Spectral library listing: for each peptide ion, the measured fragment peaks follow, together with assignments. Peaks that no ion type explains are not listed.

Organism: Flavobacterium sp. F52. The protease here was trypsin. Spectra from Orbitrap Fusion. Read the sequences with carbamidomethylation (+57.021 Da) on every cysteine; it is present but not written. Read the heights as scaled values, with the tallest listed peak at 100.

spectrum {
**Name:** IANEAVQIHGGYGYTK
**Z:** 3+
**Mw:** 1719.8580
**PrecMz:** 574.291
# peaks
315.131 Th / 31 int ANE
386.164 Th / 14 int ANEA
479.764 Th / 37 b9-18^2
553.762 Th / 12 y10-17^2
562.275 Th / 11 y10^2
562.777 Th / 15 y10^2 13C
611.812 Th / 44 y11^2
647.337 Th / 26 y12^2
711.856 Th / 21 y13^2
727.330 Th / 11 y7-18
745.346 Th / 74 y7
768.871 Th / 53 y14^2
769.372 Th / 66 y14^2 13C
795.391 Th / 13 y15-18^2
795.883 Th / 25 y15-17^2
804.388 Th / 72 y15^2
804.892 Th / 84 y15^2 13C
882.409 Th / 100 y8
959.503 Th / 18 b9-17
976.524 Th / 22 b9
995.494 Th / 16 y9
}
ID confidence: confident

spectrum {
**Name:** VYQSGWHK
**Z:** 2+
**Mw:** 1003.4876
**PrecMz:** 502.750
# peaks
235.147 Th / 22 a2
263.142 Th / 3 b2
266.162 Th / 5 y2-18
284.172 Th / 26 y2
292.130 Th / 7 int YQ
362.679 Th / 4 y6-18^2
363.173 Th / 13 y6-17^2
371.688 Th / 5 y6^2
381.167 Th / 5 int GWH
391.198 Th / 7 b3
453.216 Th / 10 y7^2
468.197 Th / 14 int SGWH
470.249 Th / 6 y3
527.269 Th / 30 y4
596.288 Th / 14 y5-18
614.302 Th / 100 y5
724.348 Th / 36 y6-18
725.335 Th / 73 y6-17
742.360 Th / 96 y6
887.407 Th / 10 y7-18
905.422 Th / 63 y7
}
ID confidence: confident

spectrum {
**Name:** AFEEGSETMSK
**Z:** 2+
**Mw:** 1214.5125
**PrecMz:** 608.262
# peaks
219.116 Th / 6 b2
234.146 Th / 5 y2
249.125 Th / 4 int FE-28
259.094 Th / 3 int EE
277.119 Th / 10 int FE
347.173 Th / 4 y3-18
348.154 Th / 11 b3
365.187 Th / 17 y3
466.233 Th / 11 y4
477.201 Th / 3 b4
563.729 Th / 5 y10-18^2
572.744 Th / 7 y10^2
595.272 Th / 22 y5
682.305 Th / 28 y6
721.314 Th / 5 y7-18
739.326 Th / 92 y7
833.325 Th / 3 b8-18
850.356 Th / 15 y8-18
868.367 Th / 87 y8
979.401 Th / 17 y9-18
997.410 Th / 100 y9
}
ID confidence: confident

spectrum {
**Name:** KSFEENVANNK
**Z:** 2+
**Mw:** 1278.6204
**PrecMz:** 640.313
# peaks
261.156 Th / 8 y2
375.197 Th / 18 y3
446.234 Th / 23 y4
492.238 Th / 16 b4
603.276 Th / 9 b5-18
631.304 Th / 69 p-18^2
631.803 Th / 100 p-17^2
659.336 Th / 11 y6
735.328 Th / 19 b6
788.376 Th / 12 y7
834.393 Th / 12 b7
905.442 Th / 10 b8
1019.479 Th / 12 b9
1064.510 Th / 11 y9
1151.526 Th / 16 y10
}
ID confidence: confident